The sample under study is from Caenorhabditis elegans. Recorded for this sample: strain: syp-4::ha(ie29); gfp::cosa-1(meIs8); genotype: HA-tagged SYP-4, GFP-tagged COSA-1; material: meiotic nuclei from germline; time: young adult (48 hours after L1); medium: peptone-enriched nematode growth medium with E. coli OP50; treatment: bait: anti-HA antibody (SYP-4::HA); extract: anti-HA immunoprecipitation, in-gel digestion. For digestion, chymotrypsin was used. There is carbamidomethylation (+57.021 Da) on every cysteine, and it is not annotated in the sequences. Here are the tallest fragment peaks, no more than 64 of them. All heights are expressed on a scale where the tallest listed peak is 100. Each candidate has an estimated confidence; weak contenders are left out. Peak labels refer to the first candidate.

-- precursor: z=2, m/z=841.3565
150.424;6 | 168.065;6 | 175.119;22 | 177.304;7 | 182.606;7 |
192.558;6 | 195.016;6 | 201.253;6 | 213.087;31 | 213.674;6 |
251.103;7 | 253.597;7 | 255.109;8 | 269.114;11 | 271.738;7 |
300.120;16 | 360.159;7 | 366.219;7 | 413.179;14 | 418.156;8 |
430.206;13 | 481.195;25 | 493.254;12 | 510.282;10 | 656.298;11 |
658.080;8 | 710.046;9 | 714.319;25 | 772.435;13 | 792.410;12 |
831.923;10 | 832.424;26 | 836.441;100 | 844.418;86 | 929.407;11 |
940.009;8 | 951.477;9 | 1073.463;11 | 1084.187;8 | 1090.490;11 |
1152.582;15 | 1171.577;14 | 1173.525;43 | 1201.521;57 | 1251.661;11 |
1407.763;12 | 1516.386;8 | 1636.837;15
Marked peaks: y2-H2O = 251.103 | y2 = 269.114 | y4 = 481.195 | b8 = 714.319 | b10 = 929.407 | b12 = 1073.463 | a13 = 1173.525 | b13 = 1201.521
Candidate sequences:
- GRVGGGDDTNSGQPDSY	highly likely
Mods: none
Theoretical neutral mass: 1680.6976 Da
Precursor mass error: +0.5 ppm
Matched intensity: 24%
Protein match: Nucleolar protein 9 (CELE_ZK792.5, Q23591)
Protein positions: 100-116
Taxon: Caenorhabditis elegans